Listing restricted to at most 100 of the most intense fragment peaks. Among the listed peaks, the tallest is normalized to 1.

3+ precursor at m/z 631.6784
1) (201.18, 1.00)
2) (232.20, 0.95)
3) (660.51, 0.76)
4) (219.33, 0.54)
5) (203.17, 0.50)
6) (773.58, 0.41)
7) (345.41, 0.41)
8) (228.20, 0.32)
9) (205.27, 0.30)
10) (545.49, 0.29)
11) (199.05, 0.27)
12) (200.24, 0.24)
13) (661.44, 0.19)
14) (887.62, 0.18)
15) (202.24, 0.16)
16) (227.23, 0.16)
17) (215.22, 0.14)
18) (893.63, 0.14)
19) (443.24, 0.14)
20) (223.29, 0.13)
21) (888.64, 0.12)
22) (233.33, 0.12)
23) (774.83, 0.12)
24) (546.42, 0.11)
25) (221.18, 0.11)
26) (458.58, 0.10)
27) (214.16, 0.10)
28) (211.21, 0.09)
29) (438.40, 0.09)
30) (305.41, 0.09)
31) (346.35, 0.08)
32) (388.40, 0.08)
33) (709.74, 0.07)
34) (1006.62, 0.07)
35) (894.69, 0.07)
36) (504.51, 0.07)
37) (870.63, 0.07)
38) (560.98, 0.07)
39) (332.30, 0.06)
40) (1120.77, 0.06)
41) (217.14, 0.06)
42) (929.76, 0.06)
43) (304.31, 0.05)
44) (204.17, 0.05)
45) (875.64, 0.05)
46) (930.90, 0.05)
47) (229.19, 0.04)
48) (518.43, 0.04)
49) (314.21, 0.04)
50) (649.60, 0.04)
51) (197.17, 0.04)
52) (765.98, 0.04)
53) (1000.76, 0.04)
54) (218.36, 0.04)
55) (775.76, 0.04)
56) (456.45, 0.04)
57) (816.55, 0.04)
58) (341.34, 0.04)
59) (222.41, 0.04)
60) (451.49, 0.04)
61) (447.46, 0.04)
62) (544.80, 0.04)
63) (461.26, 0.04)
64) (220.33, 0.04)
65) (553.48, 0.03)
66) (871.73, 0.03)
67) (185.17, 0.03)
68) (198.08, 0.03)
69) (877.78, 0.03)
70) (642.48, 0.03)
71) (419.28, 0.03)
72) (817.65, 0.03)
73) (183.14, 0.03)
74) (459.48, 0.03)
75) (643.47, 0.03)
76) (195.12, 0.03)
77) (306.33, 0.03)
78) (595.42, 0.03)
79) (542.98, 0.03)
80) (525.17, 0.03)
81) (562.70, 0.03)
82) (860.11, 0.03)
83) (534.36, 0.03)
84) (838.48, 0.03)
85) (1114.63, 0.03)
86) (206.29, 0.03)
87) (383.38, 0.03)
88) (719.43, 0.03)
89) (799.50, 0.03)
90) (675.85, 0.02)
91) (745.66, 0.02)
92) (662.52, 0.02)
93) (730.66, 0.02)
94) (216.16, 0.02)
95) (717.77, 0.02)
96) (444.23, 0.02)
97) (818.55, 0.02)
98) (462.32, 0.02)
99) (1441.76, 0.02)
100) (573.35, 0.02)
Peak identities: y2 (232.20), y6 (660.51), y7 (773.58), y3 (345.41), y5 (545.49), y6 isotope (661.44), y8 (887.62), b2-H2O (227.23), y2-NH3 (215.22), b5 (893.63), b4-H2O (443.24), y8 isotope (888.64), y5 isotope (546.42), y4 (458.58), y2-H2O (214.16), b5-H2O 2+ (438.40), b6 (1006.62), b5 isotope (894.69), y8-NH3 (870.63), b7 2+ (560.98), b3 (332.30), b7 (1120.77), a3 (304.31), b5-H2O (875.64), b3-H2O (314.21), y9 (1000.76), b4 (461.26), y8-NH3 isotope (871.73), y6-H2O (642.48), y4 isotope (459.48), b13 2+ (860.11), b4-H2O isotope (444.23)
Top candidate: (ac)-SDSEK(itraq8)LNLDSIIGR
Conf.: 99%
Other candidates: none
Elemental formula: C73[13C]7H137N22[15N]O29
Calculated monoisotopic mass: 1892.0158 Da
Intensity explained: 46%
Cleavages seen: 11 of 13
Observed mass: 1892.013 Da

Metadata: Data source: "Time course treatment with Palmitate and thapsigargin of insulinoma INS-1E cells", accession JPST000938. Sample source (organism): Rattus rattus. The sample: material: INS-1E insulinoma cells; strain: INS-1E. For digestion, trypsin was used. Spectra from LTQ Orbitrap Velos, fragmentation method CID. Fragment masses are of low resolution, good to about 0.5 m/z.